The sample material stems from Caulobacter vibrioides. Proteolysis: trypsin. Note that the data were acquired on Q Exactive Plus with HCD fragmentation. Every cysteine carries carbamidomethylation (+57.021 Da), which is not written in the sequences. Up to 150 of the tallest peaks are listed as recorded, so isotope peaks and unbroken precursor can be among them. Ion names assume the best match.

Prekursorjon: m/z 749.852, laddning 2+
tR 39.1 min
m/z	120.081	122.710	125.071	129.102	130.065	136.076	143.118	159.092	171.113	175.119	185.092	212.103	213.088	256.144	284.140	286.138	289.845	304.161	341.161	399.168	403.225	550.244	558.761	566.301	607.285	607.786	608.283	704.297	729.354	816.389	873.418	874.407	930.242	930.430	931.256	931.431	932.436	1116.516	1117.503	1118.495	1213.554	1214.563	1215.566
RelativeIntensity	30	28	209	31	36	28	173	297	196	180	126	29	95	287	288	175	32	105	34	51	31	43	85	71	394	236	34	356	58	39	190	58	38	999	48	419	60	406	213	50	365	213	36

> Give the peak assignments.
136.076 (imm. Y), 143.118 (a2), 159.092 (imm. W), 171.113 (b2), 175.119 (y1), 185.092 (int. DP-CO), 213.088 (int. DP), 256.144 (int. PW-CO), 284.140 (int. PW), 286.138 (b3), 304.161 (y2), 341.161 (int. PWG), 399.168 (int. DPW), 403.225 (y3), 550.244 (y9-NH3^2+), 558.761 (y9^2+), 566.301 (y4), 607.285 (y10^2+), 607.786 (y10^2+ isotope), 608.283 (y10^2+ 2nd isotope), 729.354 (y5), 816.389 (y6), 873.418 (y7), 930.430 (y8), 931.431 (y8 isotope), 932.436 (y8 2nd isotope), 1116.516 (y9), 1213.554 (y10), 1214.563 (y10 isotope), 1215.566 (y10 2nd isotope)

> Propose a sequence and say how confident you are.
VADPWGGSYYVER
Match probability: 99%

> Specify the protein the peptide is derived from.
Methylmalonyl-CoA mutase (CCNA_02459, A0A0H3C9U4), residues 388 to 400.

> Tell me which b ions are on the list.
b2 and b3.